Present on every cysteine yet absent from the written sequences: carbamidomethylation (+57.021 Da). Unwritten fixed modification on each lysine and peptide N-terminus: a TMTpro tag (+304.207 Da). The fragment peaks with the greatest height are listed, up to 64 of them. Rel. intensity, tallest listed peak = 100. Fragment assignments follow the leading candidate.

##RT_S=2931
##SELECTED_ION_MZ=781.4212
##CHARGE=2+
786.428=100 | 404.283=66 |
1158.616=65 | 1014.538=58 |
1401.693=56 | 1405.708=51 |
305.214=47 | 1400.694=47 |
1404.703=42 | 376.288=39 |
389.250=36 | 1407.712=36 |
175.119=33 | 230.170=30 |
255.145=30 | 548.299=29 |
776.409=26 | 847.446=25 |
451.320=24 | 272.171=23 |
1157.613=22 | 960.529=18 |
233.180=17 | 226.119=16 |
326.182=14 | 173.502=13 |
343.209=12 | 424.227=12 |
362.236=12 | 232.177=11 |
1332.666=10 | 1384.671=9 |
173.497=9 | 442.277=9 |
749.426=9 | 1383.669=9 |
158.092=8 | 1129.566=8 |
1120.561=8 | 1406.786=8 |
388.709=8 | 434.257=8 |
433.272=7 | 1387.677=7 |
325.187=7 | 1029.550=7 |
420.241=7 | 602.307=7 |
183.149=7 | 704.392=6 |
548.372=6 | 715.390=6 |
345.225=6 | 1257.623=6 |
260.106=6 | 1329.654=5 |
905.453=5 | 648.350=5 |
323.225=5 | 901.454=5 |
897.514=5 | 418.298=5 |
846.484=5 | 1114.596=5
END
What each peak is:
y1-NH3	158.092
y1	175.119
y2-NH3	255.145
y2	272.171
whole tag	305.214
y3-NH3	326.182
y3	343.209
b1	362.236
b2	433.272
y4	442.277
b3	548.299
y5	602.307
y6	715.390
b5	776.409
y7	786.428
b6	847.446
y8	901.454
b7	960.529
y9	1014.538
b8	1120.561
y10	1129.566
Rank 1: GADIDALCVAPR
Confidence in the match: almost certain, 99%
Explained intensity: 39%
Bond coverage: 11 of 11
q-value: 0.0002

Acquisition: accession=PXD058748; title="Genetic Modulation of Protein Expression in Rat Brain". The analysed material came from Rattus norvegicus. Sample conditions: material: whole brain. Cleaved with trypsin. The instrument was Orbitrap Fusion, and the fragmentation method was HCD.